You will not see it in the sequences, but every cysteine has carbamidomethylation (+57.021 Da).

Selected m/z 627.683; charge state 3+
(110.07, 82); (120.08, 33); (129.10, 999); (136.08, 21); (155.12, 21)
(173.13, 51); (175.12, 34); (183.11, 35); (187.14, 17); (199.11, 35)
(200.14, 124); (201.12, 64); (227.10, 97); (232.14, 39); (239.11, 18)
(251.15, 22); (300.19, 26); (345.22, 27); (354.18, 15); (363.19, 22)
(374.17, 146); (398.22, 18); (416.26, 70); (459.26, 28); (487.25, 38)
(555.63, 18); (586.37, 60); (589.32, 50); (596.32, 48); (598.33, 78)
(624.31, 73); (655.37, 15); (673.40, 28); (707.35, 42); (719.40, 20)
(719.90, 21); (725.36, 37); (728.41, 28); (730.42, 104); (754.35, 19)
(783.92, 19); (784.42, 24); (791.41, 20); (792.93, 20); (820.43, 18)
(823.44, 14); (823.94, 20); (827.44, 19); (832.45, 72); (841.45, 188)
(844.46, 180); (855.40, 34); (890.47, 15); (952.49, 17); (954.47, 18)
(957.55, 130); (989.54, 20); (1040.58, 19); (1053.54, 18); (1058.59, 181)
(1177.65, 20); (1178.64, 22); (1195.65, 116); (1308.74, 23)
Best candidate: AKPEFLHTLNGSGLAIGR (99%)
Molecular formula: C84H137N25O24
Bond coverage: 15 of 17
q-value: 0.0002
Order not shown by the fragments: A1-K2, G13-L14
What each peak is: 175.12 -> y1, 232.14 -> y2, 345.22 -> y3, 416.26 -> y4, 586.37 -> y6, 673.40 -> y7, 730.42 -> y8, 844.46 -> y9, 957.55 -> y10, 1058.59 -> y11, 1195.65 -> y12, 598.33 -> y12++, 1308.74 -> y13, 728.41 -> y14++, 792.93 -> y15++, 841.45 -> y16++, 200.14 -> b2, 823.44 -> b7, 827.44 -> y9-NH3, 1040.58 -> y11-H2O, 1177.65 -> y12-H2O, 1178.64 -> y12-NH3, 589.32 -> y12-H2O++, 719.40 -> y14-H2O++, 783.92 -> y15-H2O++, 832.45 -> y16-H2O++, 183.11 -> b2-NH3, 199.11 -> internal-PE-CO, 227.10 -> internal-PE, 239.11 -> internal-HT, 251.15 -> internal-LH, 374.17 -> internal-PEF, 398.22 -> internal-FLH, 487.25 -> internal-PEFL, 624.31 -> internal-PEFLH, 725.36 -> internal-PEFLHT, 110.07 -> immonium H, 120.08 -> immonium F, 719.90 -> y14-H2O++ M+1, 784.42 -> y15-H2O++ M+1

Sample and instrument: Digestion: trypsin. Setup: Orbitrap Exploris 480, HCD.